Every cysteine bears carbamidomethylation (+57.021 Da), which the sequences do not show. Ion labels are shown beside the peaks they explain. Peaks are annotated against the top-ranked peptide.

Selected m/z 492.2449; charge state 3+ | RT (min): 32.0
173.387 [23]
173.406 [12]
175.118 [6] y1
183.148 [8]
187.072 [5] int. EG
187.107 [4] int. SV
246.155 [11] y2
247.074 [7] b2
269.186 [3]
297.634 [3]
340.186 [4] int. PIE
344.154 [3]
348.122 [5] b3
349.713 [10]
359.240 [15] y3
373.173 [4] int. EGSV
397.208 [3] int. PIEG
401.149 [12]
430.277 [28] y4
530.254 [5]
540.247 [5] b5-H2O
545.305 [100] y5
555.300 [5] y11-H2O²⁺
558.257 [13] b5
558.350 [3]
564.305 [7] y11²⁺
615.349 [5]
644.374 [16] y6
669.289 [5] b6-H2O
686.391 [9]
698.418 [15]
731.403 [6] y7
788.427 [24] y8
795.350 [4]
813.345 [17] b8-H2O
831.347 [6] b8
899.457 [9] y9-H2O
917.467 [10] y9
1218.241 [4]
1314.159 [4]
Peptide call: MDTPIEGSVDAIAR (0.99)
Error: -0.3 ppm
Explained intensity: 72%
Backbone bonds with an ion: 11 of 13
Source protein: Putative hydrolase YutF (yutF, A0A0D8FXI2)
Taxon: Ferrimicrobium acidiphilum

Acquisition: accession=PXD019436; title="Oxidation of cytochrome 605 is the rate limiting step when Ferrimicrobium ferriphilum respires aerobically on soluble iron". The sample under study is from Ferrimicrobium acidiphilum DSM 19497. Recorded for this sample: run type: fraction series; strain: DSM 19497; material: cells; fraction: basic reverse phase fraction 06. The protease here was trypsin. Peptides were fragmented with HCD and the spectra were recorded on Orbitrap Fusion.